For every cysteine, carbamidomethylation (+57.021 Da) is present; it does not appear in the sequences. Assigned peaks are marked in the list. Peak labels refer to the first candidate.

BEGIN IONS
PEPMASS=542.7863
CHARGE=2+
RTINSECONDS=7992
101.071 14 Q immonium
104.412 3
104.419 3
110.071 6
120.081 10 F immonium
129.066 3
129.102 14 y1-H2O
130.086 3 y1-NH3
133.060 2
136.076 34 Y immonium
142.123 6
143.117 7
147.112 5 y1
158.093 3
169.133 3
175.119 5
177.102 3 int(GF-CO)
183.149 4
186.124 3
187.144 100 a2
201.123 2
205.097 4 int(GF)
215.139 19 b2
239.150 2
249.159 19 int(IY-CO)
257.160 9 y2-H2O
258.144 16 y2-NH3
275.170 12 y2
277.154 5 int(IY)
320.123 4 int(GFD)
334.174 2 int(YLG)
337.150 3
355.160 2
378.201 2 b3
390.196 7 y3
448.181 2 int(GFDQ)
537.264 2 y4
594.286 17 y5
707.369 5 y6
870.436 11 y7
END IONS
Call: TIYLGFDQK
Confidence: 50%
Also possible: TIYIGFDQK (50%)

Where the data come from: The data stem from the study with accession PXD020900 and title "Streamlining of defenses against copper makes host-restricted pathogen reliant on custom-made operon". The sample derives from Bordetella bronchiseptica. Sample conditions: material: cells; medium: Stainer-Scholte medium. Digested with trypsin. The spectra were recorded on Q Exactive.